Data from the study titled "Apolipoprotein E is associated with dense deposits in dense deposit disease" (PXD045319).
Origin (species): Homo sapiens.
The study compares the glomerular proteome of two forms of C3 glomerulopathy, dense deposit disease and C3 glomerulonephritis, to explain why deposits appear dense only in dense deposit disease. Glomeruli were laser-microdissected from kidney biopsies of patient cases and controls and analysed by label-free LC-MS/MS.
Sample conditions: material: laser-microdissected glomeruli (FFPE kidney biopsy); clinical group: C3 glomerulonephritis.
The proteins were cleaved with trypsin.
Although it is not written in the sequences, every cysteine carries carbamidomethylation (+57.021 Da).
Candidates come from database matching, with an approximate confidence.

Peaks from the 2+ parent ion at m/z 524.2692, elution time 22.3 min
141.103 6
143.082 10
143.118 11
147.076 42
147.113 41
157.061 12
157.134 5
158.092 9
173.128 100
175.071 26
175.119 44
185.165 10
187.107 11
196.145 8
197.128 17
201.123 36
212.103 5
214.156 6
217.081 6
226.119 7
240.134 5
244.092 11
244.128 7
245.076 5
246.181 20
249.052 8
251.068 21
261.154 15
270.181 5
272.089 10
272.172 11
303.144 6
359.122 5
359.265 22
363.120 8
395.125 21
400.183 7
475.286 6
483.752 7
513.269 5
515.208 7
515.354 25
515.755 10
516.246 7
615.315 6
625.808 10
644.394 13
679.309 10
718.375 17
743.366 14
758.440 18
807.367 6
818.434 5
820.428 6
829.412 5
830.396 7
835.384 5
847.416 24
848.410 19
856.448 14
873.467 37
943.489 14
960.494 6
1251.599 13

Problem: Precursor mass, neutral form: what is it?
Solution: The calculation (m/z − 1.00728) × 2 returns 1046.524 Da.

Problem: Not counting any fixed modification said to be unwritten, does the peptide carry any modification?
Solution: None.

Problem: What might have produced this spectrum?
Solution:
  SLENETLNK (prob. 99%)

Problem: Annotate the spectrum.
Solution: y(1) 147.113, a(2) 173.128, b(2) 201.123, y(2)-NH3 244.128, y(2) 261.154, y(4) 475.286, parent-NH3(2+) 515.755, y(6) 718.375, y(7)-H2O 829.412, y(7)-NH3 830.396, y(7) 847.416, y(8) 960.494